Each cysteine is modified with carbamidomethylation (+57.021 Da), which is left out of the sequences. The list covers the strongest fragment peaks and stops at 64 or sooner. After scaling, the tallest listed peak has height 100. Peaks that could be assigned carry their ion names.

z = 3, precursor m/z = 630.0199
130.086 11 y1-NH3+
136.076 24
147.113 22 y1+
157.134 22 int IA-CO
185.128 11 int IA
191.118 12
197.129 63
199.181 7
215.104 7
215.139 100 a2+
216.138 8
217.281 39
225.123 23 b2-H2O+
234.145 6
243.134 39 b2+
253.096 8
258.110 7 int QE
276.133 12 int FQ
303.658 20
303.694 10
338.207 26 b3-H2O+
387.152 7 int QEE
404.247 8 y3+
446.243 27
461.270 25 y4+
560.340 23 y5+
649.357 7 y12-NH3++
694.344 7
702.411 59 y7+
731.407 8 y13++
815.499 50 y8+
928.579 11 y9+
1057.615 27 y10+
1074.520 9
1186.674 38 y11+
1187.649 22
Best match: ELIAFQEEIIAAVGKEK, near certain
Modifications: none; Chemical formula: C86H142N20O27; Theoretical neutral mass: 1887.0353 Da; Precursor mass error: +1.3 ppm; Share of listed intensity explained: 67%; Cleavages seen: 11 of 16; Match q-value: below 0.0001; Organism: Streptococcus mutans; Observed mass: 1887.038 Da

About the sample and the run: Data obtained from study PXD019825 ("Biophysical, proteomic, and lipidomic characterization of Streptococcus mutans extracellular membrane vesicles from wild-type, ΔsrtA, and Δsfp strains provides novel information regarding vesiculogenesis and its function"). The sample is from Streptococcus mutans serotype C. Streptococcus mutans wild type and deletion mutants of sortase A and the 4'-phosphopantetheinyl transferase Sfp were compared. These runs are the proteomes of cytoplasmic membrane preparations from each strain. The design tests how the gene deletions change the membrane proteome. Experimental condition: material: cytoplasmic membrane; medium: Terleckyj defined medium; genotype: wild type. Cleaved with trypsin. The experiment used Q Exactive HF as its mass spectrometer.